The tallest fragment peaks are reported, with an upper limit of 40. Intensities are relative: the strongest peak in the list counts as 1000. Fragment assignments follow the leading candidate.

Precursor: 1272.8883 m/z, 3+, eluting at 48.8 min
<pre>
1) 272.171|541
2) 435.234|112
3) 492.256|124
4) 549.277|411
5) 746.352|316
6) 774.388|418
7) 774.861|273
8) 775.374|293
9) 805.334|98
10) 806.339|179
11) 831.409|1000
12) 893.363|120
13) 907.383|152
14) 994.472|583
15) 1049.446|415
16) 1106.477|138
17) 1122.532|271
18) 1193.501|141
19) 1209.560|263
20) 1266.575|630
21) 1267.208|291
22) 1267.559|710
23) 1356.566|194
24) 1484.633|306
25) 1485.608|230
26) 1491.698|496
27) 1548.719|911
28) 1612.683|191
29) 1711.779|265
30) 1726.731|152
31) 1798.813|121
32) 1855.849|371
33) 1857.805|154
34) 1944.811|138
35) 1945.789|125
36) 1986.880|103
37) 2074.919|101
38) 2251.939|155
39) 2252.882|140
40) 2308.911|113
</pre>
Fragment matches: 272.171 = y2, 435.234 = y3, 492.256 = y4, 549.277 = y5, 774.388 = y7, 831.409 = y8, 994.472 = y9, 1122.532 = y10, 1209.560 = y11, 1266.575 = y12, 1491.698 = y14, 746.352 = y14^2, 1548.719 = y15, 774.861 = y15^2, 1711.779 = y16, 1798.813 = y17, 1855.849 = y18, 1986.880 = y19, 805.334 = b8-H2O, 893.363 = b9-NH3, 1049.446 = b11-NH3, 1106.477 = b12-NH3, 1193.501 = b13-NH3, 1356.566 = b14-NH3, 1484.633 = b15-NH3, 1612.683 = b16-NH3, 1726.731 = b17-NH3, 907.383 = b18-NH3^2, 1267.208 = prec-NH3^3
Call: QPSGGQMHSGVGSYQQNSMGSYGPQGSQYGPQGGYPR
Estimated confidence: 0.90
Mods: none
Molecular formula: C160H234N50O56S2
Mass error: -0.3 ppm
Share of listed intensity explained: 80%
Backbone bonds with an ion: 16 of 36
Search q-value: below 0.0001
From protein: AT-rich interactive domain-containing protein 1A (Arid1a, A2BH40)
Organism: Mus musculus
Observed mass: 3815.643 Da
Residues whose order the peaks leave open: Q1-S18, P24-Q25, P31-Q32, P36-R37

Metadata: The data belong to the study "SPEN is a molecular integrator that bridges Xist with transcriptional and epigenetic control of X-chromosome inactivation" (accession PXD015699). The specimen is from Mus musculus. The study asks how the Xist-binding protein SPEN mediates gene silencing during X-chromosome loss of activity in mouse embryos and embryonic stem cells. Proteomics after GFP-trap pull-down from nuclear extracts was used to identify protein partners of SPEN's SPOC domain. Cleaved with trypsin. The spectra come from Q Exactive HF-X, and fragmentation was by HCD.